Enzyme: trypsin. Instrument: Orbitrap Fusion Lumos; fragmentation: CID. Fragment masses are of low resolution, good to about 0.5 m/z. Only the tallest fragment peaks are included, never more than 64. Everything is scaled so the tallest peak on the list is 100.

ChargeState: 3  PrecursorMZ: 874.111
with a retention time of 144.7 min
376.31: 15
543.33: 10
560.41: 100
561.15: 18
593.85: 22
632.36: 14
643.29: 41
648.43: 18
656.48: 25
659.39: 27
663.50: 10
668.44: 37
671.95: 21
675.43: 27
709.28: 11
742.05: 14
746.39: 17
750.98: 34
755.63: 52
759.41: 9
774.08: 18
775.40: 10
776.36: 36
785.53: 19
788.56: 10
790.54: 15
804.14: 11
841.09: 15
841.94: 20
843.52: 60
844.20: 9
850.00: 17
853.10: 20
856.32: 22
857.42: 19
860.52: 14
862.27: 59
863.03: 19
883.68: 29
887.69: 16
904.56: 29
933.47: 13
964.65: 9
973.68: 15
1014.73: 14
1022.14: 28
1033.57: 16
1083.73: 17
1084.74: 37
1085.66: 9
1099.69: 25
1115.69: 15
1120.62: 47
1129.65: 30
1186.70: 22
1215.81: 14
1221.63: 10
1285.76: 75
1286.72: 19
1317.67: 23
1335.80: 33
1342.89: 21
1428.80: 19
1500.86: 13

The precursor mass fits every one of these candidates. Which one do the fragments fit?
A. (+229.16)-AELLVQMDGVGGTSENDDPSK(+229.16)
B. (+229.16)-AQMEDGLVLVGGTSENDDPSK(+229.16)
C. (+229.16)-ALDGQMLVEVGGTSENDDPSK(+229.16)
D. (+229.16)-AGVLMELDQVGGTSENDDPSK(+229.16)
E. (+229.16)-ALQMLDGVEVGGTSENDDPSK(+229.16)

(A)
How many b and y ions does each candidate match? 23 for A, 16 for B, 14 for C, 14 for D and 15 for E.

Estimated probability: 99%
Fragment annotation: {"376.31": "y1", "543.33": "b3", "560.41": "y3", "643.29": "b10++", "656.48": "b4", "659.39": "y11-H2O++", "668.44": "y11++", "671.95": "b11++", "675.43": "y4", "742.05": "b13-H2O++", "746.39": "y13++", "750.98": "b13++", "755.63": "b5", "785.53": "b14-H2O++", "790.54": "y5", "804.14": "y14++", "850.00": "b15-H2O++", "883.68": "b6", "904.56": "y6", "933.47": "y16++", "964.65": "b17-H2O++", "973.68": "b17++", "1014.73": "b7", "1022.14": "b18-H2O++", "1033.57": "y7", "1120.62": "y8", "1129.65": "b8", "1186.70": "b9", "1221.63": "y9", "1285.76": "b10", "1286.72": "b10 isotope", "1317.67": "y11-H2O", "1335.80": "y11", "1342.89": "b11", "1500.86": "b13"}